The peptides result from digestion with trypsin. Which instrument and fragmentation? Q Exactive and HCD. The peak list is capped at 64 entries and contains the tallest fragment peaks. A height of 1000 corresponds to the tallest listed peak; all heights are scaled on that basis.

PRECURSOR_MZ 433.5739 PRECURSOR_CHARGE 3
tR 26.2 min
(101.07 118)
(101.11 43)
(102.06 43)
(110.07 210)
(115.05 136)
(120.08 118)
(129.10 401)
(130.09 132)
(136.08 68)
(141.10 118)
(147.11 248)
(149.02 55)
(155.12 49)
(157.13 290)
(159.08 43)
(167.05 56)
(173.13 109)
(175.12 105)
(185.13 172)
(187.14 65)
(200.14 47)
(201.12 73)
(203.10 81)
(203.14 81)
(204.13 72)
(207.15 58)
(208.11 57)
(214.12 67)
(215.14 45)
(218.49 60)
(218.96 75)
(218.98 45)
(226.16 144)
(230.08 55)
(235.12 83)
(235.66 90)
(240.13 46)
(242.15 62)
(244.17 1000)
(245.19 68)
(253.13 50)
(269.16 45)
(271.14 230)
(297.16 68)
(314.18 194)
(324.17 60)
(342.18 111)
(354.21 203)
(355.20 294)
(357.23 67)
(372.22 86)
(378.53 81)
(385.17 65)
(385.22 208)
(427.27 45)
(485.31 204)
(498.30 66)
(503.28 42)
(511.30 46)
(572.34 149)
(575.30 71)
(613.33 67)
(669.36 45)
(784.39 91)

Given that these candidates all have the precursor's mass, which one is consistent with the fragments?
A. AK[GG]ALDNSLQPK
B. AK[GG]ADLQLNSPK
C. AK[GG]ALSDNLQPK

The peptide is AK[GG]ALDNSLQPK (A). Matches among the b and y ions: 9 for A, 5 for B and 7 for C.

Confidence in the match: 0.99
Labelled peaks:
mz,ion
101.07,immonium Q
101.11,immonium K
129.10,y1-H2O+
130.09,y1-NH3+
147.11,y1+
226.16,y2-H2O+
244.17,y2+
297.16,b2-NH3+
314.18,b2+
354.21,y3-H2O+
355.20,y3-NH3+
357.23,a3+
372.22,y3+
385.22,b3+
427.27,int. K[GG]AL
485.31,y4+
498.30,b4+
572.34,y5+
613.33,b5+
669.36,y6-NH3+
784.39,y7-NH3+